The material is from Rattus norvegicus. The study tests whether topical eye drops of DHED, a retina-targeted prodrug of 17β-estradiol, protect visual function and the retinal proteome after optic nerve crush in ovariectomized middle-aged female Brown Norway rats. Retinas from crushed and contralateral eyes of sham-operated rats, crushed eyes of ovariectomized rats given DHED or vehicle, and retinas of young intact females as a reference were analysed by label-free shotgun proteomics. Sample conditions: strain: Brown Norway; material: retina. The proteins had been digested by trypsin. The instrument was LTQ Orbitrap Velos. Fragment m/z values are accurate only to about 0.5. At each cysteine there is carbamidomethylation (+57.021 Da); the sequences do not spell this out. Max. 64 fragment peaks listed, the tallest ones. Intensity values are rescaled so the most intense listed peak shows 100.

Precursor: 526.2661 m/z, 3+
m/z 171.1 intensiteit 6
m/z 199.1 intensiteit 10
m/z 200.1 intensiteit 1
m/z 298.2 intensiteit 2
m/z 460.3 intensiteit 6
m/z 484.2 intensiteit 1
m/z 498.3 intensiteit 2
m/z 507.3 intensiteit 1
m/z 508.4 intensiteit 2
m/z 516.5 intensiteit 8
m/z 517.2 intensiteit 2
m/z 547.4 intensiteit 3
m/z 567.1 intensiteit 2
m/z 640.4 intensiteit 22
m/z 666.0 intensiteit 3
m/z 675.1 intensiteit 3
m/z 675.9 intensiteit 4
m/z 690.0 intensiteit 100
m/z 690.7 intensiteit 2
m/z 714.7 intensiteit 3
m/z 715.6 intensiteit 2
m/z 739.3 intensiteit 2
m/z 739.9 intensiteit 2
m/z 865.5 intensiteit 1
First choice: VVVWDEEGFQGRR (0.90)
Mass error: -1.8 ppm
Intensity explained: 84%
Backbone bonds with an ion: 5 of 12
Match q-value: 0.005
From protein: Beta-crystallin A4 (Cryba4, P56374)
Residues: 14-26
Organism: Rattus norvegicus
Precursor neutral mass: 1575.776 Da
Annotated peaks:
- a2+, 171.1
- b2+, 199.1
- b3+, 298.2
- y11+++, 460.3
- b4+, 484.2
- y4+, 516.5
- y9++, 547.4
- y10++, 640.4
- y11++, 690.0
- y12++, 739.3